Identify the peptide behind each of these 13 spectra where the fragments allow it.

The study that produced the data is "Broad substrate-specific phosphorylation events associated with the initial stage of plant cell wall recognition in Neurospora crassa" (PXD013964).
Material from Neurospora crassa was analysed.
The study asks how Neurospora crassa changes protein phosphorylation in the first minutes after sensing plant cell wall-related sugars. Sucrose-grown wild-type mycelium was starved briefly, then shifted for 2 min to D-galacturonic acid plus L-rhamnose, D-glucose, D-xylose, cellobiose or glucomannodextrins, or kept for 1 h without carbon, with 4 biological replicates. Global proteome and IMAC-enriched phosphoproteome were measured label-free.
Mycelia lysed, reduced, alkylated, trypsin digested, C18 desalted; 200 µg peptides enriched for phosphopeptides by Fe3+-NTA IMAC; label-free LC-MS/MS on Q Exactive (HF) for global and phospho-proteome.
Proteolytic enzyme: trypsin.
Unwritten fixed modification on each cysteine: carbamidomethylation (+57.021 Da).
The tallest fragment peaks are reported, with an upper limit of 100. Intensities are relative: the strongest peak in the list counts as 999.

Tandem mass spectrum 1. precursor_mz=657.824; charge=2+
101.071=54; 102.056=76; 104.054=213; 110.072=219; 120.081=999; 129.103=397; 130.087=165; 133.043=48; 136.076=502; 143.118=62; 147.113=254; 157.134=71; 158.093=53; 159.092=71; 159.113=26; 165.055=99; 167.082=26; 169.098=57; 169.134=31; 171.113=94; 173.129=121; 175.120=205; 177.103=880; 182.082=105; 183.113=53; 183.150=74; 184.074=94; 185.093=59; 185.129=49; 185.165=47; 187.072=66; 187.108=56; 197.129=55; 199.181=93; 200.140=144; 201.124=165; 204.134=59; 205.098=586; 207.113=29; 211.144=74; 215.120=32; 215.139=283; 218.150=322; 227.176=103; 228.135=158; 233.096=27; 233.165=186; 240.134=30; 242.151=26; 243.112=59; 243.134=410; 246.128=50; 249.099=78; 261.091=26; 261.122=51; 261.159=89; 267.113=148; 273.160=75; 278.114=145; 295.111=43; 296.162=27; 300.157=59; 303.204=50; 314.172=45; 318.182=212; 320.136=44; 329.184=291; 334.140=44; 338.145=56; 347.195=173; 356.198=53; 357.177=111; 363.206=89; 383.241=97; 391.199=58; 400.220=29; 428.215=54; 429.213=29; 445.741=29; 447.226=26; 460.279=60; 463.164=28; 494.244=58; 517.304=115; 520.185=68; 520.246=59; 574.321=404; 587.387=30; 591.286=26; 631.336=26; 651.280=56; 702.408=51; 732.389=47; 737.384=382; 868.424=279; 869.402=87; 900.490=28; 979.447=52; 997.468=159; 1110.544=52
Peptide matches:
- GFLEMYGGLEAK: very high, 99%
Elemental formula: C60H91N13O18S; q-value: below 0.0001
Ion assignments:
102.056 → imm(E)
104.054 → imm(M)
120.081 → imm(F)
129.103 → y1-H2O
130.087 → y1-NH3
136.076 → imm(Y)
143.118 → GL-CO internal
147.113 → y1
171.113 → GL internal
177.103 → a2
200.140 → y2-H2O
201.124 → y2-NH3
205.098 → b2
215.139 → LE-CO internal
218.150 → y2
228.135 → GGL internal
233.096 → EM-CO internal
233.165 → FL-CO internal
243.134 → LE internal
261.091 → EM internal
261.159 → FL internal
278.114 → YGG internal
295.111 → MY internal
296.162 → LEA-H2O internal
300.157 → GLE internal
314.172 → LEA internal
318.182 → b3
329.184 → y3-H2O
347.195 → y3
357.177 → GGLE internal
391.199 → YGGL internal
429.213 → b4-H2O
447.226 → b4
460.279 → y4
517.304 → y5
574.321 → y6
737.384 → y7
868.424 → y8
979.447 → y9-H2O
997.468 → y9
1110.544 → y10

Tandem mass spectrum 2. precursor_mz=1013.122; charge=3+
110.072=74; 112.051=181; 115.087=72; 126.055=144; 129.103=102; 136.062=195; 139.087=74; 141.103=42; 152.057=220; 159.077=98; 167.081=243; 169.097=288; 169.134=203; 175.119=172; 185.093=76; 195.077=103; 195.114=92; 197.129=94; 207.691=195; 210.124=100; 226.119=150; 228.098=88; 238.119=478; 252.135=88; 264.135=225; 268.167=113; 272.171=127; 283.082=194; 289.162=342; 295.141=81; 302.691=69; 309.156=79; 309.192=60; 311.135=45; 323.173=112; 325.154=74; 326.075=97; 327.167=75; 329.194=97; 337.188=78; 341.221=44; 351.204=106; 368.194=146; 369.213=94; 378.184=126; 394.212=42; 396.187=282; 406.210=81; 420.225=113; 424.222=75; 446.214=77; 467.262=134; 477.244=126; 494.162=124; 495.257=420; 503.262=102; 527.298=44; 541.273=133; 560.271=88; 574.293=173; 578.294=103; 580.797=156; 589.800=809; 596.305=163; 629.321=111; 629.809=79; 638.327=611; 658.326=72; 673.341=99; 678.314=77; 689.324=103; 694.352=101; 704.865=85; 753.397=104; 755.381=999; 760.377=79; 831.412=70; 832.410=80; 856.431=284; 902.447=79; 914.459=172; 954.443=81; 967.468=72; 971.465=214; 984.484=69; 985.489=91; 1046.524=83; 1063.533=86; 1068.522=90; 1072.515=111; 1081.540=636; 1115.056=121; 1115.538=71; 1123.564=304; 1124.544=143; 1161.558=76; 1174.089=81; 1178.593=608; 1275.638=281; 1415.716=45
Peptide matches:
- TGS(+79.97)PAVTPGPGHNLSAAS(+79.97)PPPQTPGGSQGPR: low, 55%
- TGS(+79.97)PAVTPGPGHNLS(+79.97)AASPPPQTPGGSQGPR: very low, 35%
- T(+79.97)GSPAVTPGPGHNLSAAS(+79.97)PPPQTPGGSQGPR: very low, 5%
Positional isomers that this scan does not fully resolve.
Ion assignments, assuming the first:
110.072 → imm(H)
141.103 → PA-CO internal
159.077 → b2
169.097 → PA internal
175.119 → y1
195.114 → PP internal
226.119 → PQ internal
228.098 → b3-H3PO4
252.135 → PGP internal
264.135 → y5-NH3^2
268.167 → PAV internal
272.171 → y2
309.156 → PGPG internal
323.173 → PPQ internal
325.154 → b4-H3PO4
326.075 → b3
327.167 → PQT internal
329.194 → y3
369.213 → PAVT internal
396.187 → b5-H3PO4
420.225 → PPPQ internal
424.222 → PPQT internal
446.214 → PGPGH internal
494.162 → b5
495.257 → b6-H3PO4
541.273 → y11^2
578.294 → PPQTPG internal
580.797 → y12-H2O^2
589.800 → y12^2
596.305 → b7-H3PO4
629.321 → y13-H2O^2
629.809 → y13-NH3^2
638.327 → y13^2
658.326 → y7
755.381 → y8
856.431 → y9
967.468 → y10-NH3
984.484 → y10
1046.524 → y22-H3PO4^2
1063.533 → y11-H2O
1081.540 → y11
1123.564 → y24-H3PO4^2
1161.558 → y12-NH3
1174.089 → y25-H3PO4^2
1178.593 → y12
1275.638 → y13
1415.716 → y15-H3PO4

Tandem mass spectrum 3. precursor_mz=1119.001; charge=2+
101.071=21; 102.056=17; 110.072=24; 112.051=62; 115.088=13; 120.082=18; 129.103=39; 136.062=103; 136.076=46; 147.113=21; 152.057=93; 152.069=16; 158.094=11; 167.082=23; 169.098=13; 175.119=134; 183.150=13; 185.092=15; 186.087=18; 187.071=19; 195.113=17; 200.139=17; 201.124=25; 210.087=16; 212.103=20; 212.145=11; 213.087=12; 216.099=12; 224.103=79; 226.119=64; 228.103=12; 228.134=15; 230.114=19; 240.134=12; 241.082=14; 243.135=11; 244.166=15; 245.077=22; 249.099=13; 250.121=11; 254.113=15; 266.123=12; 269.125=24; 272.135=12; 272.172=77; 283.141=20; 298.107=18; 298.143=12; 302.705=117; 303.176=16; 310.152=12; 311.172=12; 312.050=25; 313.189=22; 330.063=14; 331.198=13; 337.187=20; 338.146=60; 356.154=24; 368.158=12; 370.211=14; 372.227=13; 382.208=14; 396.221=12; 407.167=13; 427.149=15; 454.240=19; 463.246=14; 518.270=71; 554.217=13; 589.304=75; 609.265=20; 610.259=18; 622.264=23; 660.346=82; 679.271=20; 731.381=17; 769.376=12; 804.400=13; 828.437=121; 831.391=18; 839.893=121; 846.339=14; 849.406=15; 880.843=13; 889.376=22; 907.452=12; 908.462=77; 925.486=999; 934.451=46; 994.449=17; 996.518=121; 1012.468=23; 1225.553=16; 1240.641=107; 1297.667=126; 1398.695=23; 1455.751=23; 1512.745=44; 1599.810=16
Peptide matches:
- TT(+79.97)SPGNSGGTGPFAPPAAASQQR: low, 45%
- TTS(+79.97)PGNSGGTGPFAPPAAASQQR: very low, 25%
- T(+79.97)TSPGNSGGTGPFAPPAAASQQR: very low, 25%
Positional isomers that this scan does not fully resolve.
Ion assignments, assuming the first:
101.071 → imm(Q)
120.082 → imm(F)
158.094 → y1-NH3
169.098 → AP internal
175.119 → y1
185.092 → b2-H3PO4
195.113 → PP internal
212.103 → AAS-H2O internal
216.099 → SQ internal
230.114 → AAS internal
240.134 → PAA internal
269.125 → PGN internal
303.176 → y2
311.172 → PAAA internal
337.187 → APPA internal
356.154 → SPGN internal
518.270 → y4
589.304 → y5
660.346 → y6
731.381 → y7
828.437 → y8
908.462 → y9-NH3
925.486 → y9
934.451 → y20^2
996.518 → y10
1240.641 → y12
1297.667 → y13
1398.695 → y14
1455.751 → y15
1512.745 → y16
1599.810 → y17

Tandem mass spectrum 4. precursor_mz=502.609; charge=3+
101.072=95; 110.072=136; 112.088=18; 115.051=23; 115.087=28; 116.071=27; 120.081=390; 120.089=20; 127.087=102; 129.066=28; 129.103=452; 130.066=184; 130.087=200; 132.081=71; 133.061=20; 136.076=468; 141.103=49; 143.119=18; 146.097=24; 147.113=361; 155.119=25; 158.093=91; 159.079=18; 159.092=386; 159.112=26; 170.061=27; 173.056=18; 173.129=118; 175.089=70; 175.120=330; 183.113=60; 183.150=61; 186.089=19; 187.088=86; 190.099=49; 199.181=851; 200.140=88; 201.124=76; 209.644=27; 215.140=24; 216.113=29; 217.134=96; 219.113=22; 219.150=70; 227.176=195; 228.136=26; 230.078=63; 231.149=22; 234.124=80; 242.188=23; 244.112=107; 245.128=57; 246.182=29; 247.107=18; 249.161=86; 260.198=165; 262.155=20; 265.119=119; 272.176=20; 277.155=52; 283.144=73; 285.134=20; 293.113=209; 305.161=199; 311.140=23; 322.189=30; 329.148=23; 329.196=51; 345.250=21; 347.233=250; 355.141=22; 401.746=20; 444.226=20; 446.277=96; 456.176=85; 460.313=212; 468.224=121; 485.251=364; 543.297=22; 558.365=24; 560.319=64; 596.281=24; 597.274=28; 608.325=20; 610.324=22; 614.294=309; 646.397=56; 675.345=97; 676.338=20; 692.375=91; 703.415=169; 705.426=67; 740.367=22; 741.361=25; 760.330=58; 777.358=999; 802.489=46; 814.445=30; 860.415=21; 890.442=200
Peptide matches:
- KAFVGGDQGWLSLK: very high, 99%
Elemental formula: C70H108N18O19; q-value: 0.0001
Ion assignments:
101.072 → imm(Q)
120.081 → imm(F)
129.103 → y1-H2O
130.087 → y1-NH3
147.113 → y1
159.092 → imm(W)
183.113 → b2-NH3
200.140 → b2
230.078 → GGD internal
242.188 → y2-H2O
260.198 → y2
329.148 → VGGD internal
329.196 → b3-H2O
347.233 → y3
444.226 → GWLS internal
446.277 → b4
460.313 → y4
485.251 → QGWL internal
543.297 → b6-NH3
560.319 → b6
646.397 → y5
675.345 → b7
703.415 → y6
814.445 → y7-NH3

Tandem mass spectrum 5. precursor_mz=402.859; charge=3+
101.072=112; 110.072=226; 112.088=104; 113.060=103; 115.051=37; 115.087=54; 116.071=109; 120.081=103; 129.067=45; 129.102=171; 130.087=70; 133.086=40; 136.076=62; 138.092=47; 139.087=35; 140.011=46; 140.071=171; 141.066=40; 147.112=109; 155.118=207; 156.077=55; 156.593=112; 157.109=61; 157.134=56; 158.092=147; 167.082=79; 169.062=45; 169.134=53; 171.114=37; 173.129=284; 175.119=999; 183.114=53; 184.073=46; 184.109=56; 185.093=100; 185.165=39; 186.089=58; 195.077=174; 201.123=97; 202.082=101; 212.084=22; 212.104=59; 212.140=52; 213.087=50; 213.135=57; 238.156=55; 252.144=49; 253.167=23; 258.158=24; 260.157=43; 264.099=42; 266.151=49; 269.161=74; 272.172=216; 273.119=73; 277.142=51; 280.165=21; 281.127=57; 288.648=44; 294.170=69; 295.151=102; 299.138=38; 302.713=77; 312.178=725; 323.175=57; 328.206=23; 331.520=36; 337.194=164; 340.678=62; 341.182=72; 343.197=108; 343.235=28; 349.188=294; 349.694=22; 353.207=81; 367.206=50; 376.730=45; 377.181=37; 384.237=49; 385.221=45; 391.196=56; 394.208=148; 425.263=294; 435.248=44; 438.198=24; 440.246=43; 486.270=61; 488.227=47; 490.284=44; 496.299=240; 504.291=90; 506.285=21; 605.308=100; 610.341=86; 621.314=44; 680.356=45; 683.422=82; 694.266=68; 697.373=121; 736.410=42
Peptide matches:
- QTS(+79.97)ISNAIHR: high, 90%
- QT(+79.97)SISNAIHR: very low, 5%
Positional isomers that this scan does not fully resolve.
Elemental formula: C46H80N17O19P; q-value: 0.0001
Ion assignments, assuming the first:
101.072 → a1
110.072 → imm(H)
112.088 → imm(R-NH3)
156.593 → y2^2
157.109 → y1-H2O
158.092 → y1-NH3
173.129 → IS-CO internal
175.119 → y1
183.114 → IS-H2O internal
184.073 → SN-H2O internal
186.089 → NA internal
201.123 → IS internal
202.082 → SN internal
212.104 → b2-H2O
213.087 → b2-NH3
213.135 → y3^2
273.119 → SNA internal
294.170 → y2-H2O
295.151 → y2-NH3
299.138 → b3-H3PO4
312.178 → y2
340.678 → y6-NH3^2
349.188 → y6^2
425.263 → y3
440.246 → y8-H3PO4^2
496.299 → y4
610.341 → y5
680.356 → y6-NH3
697.373 → y6

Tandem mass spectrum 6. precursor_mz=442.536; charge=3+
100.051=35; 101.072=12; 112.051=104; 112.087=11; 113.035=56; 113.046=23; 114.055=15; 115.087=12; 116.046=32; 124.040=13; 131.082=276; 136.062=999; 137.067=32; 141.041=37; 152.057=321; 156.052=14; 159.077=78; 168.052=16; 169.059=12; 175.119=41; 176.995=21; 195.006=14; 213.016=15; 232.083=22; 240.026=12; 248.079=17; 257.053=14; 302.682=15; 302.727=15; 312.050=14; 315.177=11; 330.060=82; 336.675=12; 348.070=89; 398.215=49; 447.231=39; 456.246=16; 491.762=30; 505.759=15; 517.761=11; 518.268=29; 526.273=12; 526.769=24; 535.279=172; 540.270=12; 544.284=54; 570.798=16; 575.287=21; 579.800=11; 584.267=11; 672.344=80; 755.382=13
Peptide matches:
- SASART(+79.97)PGAGSQR: very high, 99%
Elemental formula: C48H85N20O22P
Ion assignments:
101.072 → imm(Q)
112.087 → imm(R-NH3)
131.082 → a2
159.077 → b2
175.119 → y1
315.177 → SAR internal
336.675 → y7^2
447.231 → y4
456.246 → y9-H3PO4^2
491.762 → y10-H3PO4^2
518.268 → y5
535.279 → y11-H3PO4^2
570.798 → y12-H3PO4^2
575.287 → y6
584.267 → y11^2
672.344 → y7
755.382 → y8-H3PO4

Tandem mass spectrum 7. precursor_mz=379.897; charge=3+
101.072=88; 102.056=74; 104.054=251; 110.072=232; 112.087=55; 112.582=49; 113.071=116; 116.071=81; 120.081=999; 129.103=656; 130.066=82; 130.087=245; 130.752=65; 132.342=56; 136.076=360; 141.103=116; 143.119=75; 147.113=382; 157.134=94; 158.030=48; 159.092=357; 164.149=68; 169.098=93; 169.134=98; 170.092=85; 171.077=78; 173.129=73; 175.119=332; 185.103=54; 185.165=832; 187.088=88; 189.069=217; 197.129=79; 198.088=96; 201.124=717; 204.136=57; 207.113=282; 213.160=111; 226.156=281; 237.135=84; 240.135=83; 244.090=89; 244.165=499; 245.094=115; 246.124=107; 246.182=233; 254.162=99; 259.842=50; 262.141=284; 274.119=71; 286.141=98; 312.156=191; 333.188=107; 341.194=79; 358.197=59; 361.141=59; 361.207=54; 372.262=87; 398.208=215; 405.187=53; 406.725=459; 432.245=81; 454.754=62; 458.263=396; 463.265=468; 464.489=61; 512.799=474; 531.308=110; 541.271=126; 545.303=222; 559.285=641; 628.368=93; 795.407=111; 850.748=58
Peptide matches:
- IVIPRPEASR: very high, 99%
Elemental formula: C50H88N16O14; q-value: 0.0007
Ion assignments:
102.056 → imm(E)
112.087 → imm(R-NH3)
175.119 → y1
185.165 → a2
213.160 → b2
333.188 → y3
358.197 → y6^2
398.208 → y7-NH3^2
406.725 → y7^2
454.754 → y8-NH3^2
463.265 → y8^2
512.799 → y9^2
541.271 → y5-H2O
559.285 → y5
795.407 → y7-NH3

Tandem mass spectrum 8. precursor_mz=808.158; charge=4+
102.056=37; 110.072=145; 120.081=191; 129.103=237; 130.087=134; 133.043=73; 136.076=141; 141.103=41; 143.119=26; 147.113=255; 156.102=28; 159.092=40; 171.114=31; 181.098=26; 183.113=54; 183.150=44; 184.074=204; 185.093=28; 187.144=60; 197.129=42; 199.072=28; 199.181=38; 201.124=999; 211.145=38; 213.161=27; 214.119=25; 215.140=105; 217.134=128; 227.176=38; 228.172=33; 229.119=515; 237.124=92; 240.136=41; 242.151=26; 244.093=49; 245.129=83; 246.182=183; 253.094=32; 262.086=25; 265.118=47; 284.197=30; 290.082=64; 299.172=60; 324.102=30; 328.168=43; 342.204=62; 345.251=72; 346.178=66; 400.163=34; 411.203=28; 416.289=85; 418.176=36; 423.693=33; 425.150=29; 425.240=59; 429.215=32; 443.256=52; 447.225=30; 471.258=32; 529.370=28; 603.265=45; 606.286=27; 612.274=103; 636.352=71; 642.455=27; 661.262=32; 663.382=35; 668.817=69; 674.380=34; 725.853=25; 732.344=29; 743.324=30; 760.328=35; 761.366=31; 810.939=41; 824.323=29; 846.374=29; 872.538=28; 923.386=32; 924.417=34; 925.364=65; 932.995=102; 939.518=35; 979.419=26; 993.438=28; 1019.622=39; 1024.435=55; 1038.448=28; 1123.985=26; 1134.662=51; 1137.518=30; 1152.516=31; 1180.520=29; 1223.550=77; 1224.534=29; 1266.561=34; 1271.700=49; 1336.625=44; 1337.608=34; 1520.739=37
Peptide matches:
- DLITYCEKENVPFTTFHDFTEILAVVK: very high, 99%
Elemental formula: C149H225N33O45S; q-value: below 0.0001
Ion assignments:
102.056 → imm(E)
110.072 → imm(H)
120.081 → imm(F)
129.103 → y1-H2O
130.087 → y1-NH3
133.043 → imm(C(cam))
136.076 → imm(Y)
143.119 → AV-CO internal
147.113 → y1
171.114 → AV internal
187.144 → IT-CO internal
197.129 → VP internal
199.181 → LI-CO internal
201.124 → a2
214.119 → NV internal
215.140 → IT internal
217.134 → PF-CO internal
227.176 → LI internal
228.172 → y2-H2O
229.119 → b2
237.124 → TY-CO internal
244.093 → EN internal
245.129 → PF internal
246.182 → y2
253.094 → HD internal
262.086 → CE-CO internal
265.118 → TY internal
284.197 → LAV internal
290.082 → CE internal
324.102 → YC internal
328.168 → PFT-H2O internal
342.204 → b3
345.251 → y3
346.178 → PFT internal
400.163 → FHD internal
416.289 → y4
418.176 → CEK internal
425.150 → TYC internal
425.240 → b4-H2O
443.256 → b4
447.225 → PFTT internal
471.258 → KENV internal
529.370 → y5
636.352 → y11^2
642.455 → y6
810.939 → y14^2
872.538 → y8
932.995 → y16^2
1019.622 → y9
1134.662 → y10
1152.516 → b9
1266.561 → b10
1271.700 → y11

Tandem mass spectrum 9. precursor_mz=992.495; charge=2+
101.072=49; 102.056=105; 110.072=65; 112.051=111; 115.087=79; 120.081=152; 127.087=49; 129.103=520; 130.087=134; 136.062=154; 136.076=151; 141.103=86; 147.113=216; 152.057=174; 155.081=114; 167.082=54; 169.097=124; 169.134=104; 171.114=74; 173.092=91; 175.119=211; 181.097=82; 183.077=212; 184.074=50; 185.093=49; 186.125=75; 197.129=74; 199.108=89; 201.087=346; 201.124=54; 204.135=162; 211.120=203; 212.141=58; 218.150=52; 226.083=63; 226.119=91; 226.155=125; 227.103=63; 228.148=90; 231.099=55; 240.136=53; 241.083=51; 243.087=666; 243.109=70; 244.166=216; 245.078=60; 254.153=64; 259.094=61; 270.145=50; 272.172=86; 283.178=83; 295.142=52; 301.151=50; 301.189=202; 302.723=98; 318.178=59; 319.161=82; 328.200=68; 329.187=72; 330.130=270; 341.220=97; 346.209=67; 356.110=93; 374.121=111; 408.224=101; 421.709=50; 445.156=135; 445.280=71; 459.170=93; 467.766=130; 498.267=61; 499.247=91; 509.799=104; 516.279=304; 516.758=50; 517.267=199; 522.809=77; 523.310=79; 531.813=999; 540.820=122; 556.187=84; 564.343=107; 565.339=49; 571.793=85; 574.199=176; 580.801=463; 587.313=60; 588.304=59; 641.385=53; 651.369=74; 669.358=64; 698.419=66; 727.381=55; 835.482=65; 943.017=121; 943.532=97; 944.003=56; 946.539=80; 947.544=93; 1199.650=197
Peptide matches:
- KTSTSS(+79.97)LPATMTGPVVQAK: very low, 30%
- KTSTS(+79.97)SLPATMTGPVVQAK: very low, 15%
- KTS(+79.97)TSSLPATMTGPVVQAK: very low, 15%
- KT(+79.97)STSSLPATMTGPVVQAK: very low, 10%
Positional isomers that this scan does not fully resolve.
Ion assignments, assuming the first:
101.072 → imm(Q)
129.103 → y1-H2O
130.087 → y1-NH3
147.113 → y1
201.124 → y2-NH3
212.141 → b2-H2O
218.150 → y2
328.200 → y3-H2O
329.187 → y3-NH3
346.209 → y3
445.280 → y4
516.279 → y10^2
698.419 → y7
1199.650 → y12

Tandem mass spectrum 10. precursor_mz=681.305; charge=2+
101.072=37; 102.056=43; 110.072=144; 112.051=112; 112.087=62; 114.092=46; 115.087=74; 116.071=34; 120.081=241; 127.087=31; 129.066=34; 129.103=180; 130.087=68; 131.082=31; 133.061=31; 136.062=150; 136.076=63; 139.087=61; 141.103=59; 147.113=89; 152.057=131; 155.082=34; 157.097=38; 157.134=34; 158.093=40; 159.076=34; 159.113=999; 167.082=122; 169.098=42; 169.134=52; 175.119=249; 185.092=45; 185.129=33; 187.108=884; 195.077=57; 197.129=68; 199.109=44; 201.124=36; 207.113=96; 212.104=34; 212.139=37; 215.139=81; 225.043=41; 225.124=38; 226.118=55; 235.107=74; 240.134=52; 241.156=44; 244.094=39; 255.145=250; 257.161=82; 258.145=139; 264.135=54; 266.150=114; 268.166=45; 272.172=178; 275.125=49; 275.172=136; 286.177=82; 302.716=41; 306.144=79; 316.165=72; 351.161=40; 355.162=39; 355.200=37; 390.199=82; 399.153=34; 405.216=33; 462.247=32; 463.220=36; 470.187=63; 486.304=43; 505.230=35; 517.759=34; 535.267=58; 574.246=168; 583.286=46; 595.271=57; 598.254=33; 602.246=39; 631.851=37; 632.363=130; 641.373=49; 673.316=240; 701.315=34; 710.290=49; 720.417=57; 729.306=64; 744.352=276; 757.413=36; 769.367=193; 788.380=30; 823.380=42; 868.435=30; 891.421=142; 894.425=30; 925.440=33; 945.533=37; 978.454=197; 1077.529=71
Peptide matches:
- SVVSFAVS(+79.97)DDQK: very high, 99%
Elemental formula: C55H89N14O24P
Ion assignments:
101.072 → imm(Q)
120.081 → imm(F)
129.103 → y1-H2O
130.087 → y1-NH3
147.113 → y1
159.113 → a2
169.098 → b2-H2O
187.108 → b2
207.113 → SF-CO internal
235.107 → SF internal
244.094 → DQ internal
257.161 → y2-H2O
258.145 → y2-NH3
268.166 → b3-H2O
275.172 → y2
286.177 → b3
306.144 → SFA internal
355.200 → b4-H2O
390.199 → y3
405.216 → VSFA internal
505.230 → y4
574.246 → y5-H3PO4
673.316 → y6-H3PO4
744.352 → y7-H3PO4
891.421 → y8-H3PO4
978.454 → y9-H3PO4
1077.529 → y10-H3PO4

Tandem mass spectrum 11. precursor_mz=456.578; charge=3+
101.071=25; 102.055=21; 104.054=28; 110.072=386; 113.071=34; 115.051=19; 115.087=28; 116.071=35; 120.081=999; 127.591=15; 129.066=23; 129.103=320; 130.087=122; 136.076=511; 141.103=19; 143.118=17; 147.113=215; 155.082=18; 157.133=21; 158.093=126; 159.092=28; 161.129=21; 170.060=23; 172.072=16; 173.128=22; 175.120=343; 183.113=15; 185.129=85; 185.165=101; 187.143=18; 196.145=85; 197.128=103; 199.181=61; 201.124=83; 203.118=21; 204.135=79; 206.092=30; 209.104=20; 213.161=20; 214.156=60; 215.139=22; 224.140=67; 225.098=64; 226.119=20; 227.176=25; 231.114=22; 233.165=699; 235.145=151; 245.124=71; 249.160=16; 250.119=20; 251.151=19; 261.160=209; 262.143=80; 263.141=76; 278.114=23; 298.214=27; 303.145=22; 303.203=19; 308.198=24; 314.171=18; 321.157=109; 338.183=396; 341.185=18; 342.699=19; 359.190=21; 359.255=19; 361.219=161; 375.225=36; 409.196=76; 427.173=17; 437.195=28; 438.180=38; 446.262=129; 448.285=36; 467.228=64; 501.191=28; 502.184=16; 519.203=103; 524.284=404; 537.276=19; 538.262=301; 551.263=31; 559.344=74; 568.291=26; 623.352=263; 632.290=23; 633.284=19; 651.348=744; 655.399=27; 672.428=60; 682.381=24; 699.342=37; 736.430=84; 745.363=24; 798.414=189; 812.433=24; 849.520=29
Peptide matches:
- M(+15.99)FSHILVYVSR: very high, 98%
Elemental formula: C63H98N16O16S; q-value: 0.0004
Ion assignments:
104.054 → imm(M)
110.072 → imm(H)
120.081 → imm(F)
136.076 → imm(Y)
158.093 → y1-NH3
175.120 → y1
231.114 → b2-CH4SO
245.124 → y2-NH3
338.183 → SHI internal
361.219 → y3
501.191 → b4-H2O
519.203 → b4
524.284 → y4
568.291 → b5-CH4SO
623.352 → y5
632.290 → b5
736.430 → y6
745.363 → b6
849.520 → y7

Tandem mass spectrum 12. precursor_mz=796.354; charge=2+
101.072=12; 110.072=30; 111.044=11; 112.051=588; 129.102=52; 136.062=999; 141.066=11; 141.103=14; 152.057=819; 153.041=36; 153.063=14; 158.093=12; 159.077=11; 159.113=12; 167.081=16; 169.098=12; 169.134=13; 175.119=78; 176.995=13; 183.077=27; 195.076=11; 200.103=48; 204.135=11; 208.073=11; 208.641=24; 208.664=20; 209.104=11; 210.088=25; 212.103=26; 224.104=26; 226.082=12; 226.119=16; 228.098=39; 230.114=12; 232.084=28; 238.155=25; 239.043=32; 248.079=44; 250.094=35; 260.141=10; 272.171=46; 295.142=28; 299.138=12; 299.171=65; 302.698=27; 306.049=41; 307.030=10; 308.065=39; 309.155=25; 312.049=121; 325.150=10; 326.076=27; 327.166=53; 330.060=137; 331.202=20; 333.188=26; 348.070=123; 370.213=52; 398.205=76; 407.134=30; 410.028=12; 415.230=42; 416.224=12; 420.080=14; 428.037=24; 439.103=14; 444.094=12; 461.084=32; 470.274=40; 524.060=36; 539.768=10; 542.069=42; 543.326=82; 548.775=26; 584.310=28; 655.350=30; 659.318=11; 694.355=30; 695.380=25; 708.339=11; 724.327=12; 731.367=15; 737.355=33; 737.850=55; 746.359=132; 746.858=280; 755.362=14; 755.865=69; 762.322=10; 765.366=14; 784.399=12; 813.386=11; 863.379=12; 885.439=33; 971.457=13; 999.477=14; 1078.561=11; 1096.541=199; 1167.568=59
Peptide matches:
- S(+79.97)ASVAPNTEANPTPR: moderate, 80%
- SAS(+79.97)VAPNTEANPTPR: very low, 10%
Positional isomers that this scan does not fully resolve.
Ion assignments, assuming the first:
141.066 → b2-H3PO4
158.093 → y1-NH3
175.119 → y1
228.098 → b3-H3PO4
239.043 → b2
272.171 → y2
308.065 → b3-H2O
326.076 → b3
327.166 → b4-H3PO4
398.205 → b5-H3PO4
407.134 → b4-H2O
470.274 → y4
539.768 → y10-H2O^2
548.775 → y10^2
584.310 → y5
655.350 → y6
784.399 → y7
885.439 → y8
999.477 → y9
1096.541 → y10
1167.568 → y11

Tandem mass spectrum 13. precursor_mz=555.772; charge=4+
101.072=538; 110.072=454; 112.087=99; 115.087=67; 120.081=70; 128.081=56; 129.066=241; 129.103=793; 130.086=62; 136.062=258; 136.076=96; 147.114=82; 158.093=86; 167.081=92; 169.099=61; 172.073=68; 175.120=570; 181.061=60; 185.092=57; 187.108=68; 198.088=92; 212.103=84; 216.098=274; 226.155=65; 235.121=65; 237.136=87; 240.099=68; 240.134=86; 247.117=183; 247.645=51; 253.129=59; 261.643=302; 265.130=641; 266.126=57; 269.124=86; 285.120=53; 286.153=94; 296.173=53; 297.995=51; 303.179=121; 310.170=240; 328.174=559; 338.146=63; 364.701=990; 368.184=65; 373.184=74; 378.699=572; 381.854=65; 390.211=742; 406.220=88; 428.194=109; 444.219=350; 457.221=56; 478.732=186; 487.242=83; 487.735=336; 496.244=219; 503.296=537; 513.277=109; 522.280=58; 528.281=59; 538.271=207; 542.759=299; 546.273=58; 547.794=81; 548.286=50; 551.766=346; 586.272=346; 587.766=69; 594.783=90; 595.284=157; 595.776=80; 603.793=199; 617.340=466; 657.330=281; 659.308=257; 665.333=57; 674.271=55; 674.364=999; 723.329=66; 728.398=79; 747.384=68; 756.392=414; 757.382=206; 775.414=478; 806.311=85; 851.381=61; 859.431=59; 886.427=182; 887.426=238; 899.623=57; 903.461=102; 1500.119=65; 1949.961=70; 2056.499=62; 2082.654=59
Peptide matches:
- GNRPPPHMSQSQQTGNLSQR: very high, 99%
Elemental formula: C89H146N34O31S; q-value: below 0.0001
Ion assignments:
101.072 → imm(Q)
110.072 → imm(H)
112.087 → imm(R-NH3)
158.093 → y1-NH3
172.073 → b2
175.120 → y1
198.088 → SQ-H2O internal
216.098 → SQ internal
235.121 → PH internal
253.129 → b5-NH3^2
261.643 → b5^2
286.153 → y2-NH3
303.179 → y2
310.170 → b6^2
328.174 → b3
368.184 → b10^3
373.184 → y3-NH3
378.699 → b7^2
390.211 → y3
444.219 → b8^2
478.732 → b9-H2O^2
487.735 → b9^2
503.296 → y4
522.280 → b5
542.759 → b10-H2O^2
551.766 → b10^2
586.272 → b11-H2O^2
595.284 → b11^2
617.340 → y5
657.330 → y6-NH3
659.308 → b12^2
674.364 → y6
723.329 → b13^2
728.398 → a7
756.392 → b7
775.414 → y7
886.427 → y8-NH3
887.426 → b8
903.461 → y8